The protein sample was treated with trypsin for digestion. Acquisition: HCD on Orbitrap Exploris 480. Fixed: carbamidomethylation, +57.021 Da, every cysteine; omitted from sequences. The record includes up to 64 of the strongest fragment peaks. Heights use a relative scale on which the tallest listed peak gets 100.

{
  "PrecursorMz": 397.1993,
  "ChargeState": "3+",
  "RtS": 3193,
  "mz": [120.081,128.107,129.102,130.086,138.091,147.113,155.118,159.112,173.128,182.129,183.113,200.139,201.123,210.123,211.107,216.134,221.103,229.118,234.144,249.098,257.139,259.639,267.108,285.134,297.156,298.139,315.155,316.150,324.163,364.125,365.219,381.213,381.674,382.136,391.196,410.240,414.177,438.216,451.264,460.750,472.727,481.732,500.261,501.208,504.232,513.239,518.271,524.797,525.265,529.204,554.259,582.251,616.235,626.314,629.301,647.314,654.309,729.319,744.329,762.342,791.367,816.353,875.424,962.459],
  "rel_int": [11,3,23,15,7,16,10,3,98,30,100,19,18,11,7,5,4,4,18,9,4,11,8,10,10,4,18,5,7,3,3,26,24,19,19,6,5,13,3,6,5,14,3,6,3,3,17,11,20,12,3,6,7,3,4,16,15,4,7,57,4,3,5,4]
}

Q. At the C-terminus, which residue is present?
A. Lysine, i.e. K.

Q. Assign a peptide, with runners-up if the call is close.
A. QVSLDEHFSK
Conf.: secure, 99%
Competing matches: nothing close

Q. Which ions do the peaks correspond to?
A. imm(F) = 120.081; y1-H2O+ = 129.102; y1-NH3+ = 130.086; y1+ = 147.113; int SL-CO = 173.128; int SL-H2O = 183.113; a2+ = 200.139; int SL = 201.123; b2-H2O+ = 210.123; b2-NH3+ = 211.107; y2-H2O+ = 216.134; int LD = 229.118; y2+ = 234.144; int EH-H2O = 249.098; int HF-CO = 257.139; y4++ = 259.639; int EH = 267.108; int HF = 285.134; b3-H2O+ = 297.156; b3-NH3+ = 298.139; y5-H2O++ = 315.155; int SLD = 316.150; y5++ = 324.163; int DEH-H2O = 364.125; y3+ = 381.213; y6++ = 381.674; int DEH = 382.136; precursor-H2O+++ = 391.196; b4-H2O+ = 410.240; int EHF = 414.177; y7++ = 438.216; y8-H2O++ = 472.727; y8++ = 481.732; y4-H2O+ = 500.261; int EHFS = 501.208; b9-H2O++ = 513.239; y4+ = 518.271; b5-H2O+ = 525.265; int DEHF = 529.204; y5-H2O+ = 629.301; y5+ = 647.314; b6-H2O+ = 654.309; y6-H2O+ = 744.329; y6+ = 762.342; b7-H2O+ = 791.367; y7+ = 875.424; y8+ = 962.459

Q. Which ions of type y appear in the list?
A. y1, y2, y3, y4, y5, y6, y7 and y8.

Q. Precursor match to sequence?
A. The m/z should be 397.1998 in theory, so the error is -1.2 ppm.

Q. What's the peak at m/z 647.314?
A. m/z 647.314 corresponds to y5+, i.e. the last 5 residues (EHFSK), charge 1+.

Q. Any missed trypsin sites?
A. No missed cleavages.